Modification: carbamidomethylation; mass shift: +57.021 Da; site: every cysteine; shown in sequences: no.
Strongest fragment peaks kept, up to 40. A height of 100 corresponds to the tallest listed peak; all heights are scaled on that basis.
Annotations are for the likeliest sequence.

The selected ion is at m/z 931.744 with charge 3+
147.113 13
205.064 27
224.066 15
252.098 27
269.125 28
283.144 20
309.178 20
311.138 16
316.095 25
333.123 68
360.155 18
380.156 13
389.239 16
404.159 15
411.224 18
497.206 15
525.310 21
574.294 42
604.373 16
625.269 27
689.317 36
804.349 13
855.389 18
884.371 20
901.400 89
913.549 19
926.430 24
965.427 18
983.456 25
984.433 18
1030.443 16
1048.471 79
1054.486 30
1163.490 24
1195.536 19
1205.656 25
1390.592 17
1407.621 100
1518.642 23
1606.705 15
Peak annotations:
147.113	y1 +K
574.294	y5
689.317	y6 +D
804.349	y7 +D
901.400	y8 +P
1048.471	y9 +F
1163.490	y10 +D
1407.621	y12 +PF
1606.705	y14 +AQ
1195.536	y22(2+)
205.064	b2 +M[+15.9949]G
333.123	b3 +Q
404.159	b4 +A
884.371	y8-17
1390.592	y12-17
1518.642	y13-17
269.125	b3-64
316.095	b3-17
360.155	internal PFD
Top hit: M[+15.9949]GQAGSTISNSHAQPFDFPDDNQNAK (prob. 90%)
Theoretical neutral mass: 2792.2096 Da
Bonds covered: 12 of 25
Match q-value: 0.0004
Order not fixed by the main ion series: M1-G2, G5-H12, A13-Q14, P15-F16, N22-A25

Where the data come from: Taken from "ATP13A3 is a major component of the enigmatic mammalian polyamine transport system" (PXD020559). The material is from Cricetulus griseus. The sample: strain: CHO cells; material: cells; extract: membrane fraction. The proteins were cleaved with trypsin. The experiment used Q Exactive HF as its mass spectrometer. Multiply charged fragments may be listed at their singly charged m/z, since the data were charge-deconvoluted.